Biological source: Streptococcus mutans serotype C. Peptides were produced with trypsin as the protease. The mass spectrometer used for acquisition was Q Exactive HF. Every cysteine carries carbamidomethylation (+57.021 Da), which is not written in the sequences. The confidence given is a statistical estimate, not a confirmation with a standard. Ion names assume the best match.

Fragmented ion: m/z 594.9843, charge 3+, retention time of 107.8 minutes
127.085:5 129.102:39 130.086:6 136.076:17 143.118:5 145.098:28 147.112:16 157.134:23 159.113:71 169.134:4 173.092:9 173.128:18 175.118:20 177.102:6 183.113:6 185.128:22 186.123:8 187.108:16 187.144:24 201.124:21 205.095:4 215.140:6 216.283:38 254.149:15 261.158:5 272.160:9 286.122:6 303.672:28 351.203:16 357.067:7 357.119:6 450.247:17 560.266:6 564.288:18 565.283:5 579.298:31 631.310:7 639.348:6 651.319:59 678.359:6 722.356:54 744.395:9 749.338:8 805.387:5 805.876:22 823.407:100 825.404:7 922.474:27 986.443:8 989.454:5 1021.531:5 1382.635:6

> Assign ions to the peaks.
175.118 -> y1 +R, 450.247 -> y4 +GFA, 564.288 -> y5 +N, 651.319 -> y6 +S, 722.356 -> y7 +A, 823.407 -> y8 +T, 922.474 -> y9 +V, 185.128 -> b2 +IA, 272.160 -> b3 +S, 805.387 -> y8-H2O, 254.149 -> b3-H2O, 744.395 -> b7-H2O, 157.134 -> a2, 145.098 -> internal TA-CO, 173.092 -> internal TA, 173.128 -> internal SL-CO, 183.113 -> internal SL-H2O, 201.124 -> internal SL, 261.158 -> internal LF

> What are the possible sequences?
IASLFTEVVTASNGFAR (99%)

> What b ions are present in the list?
b2 and b3.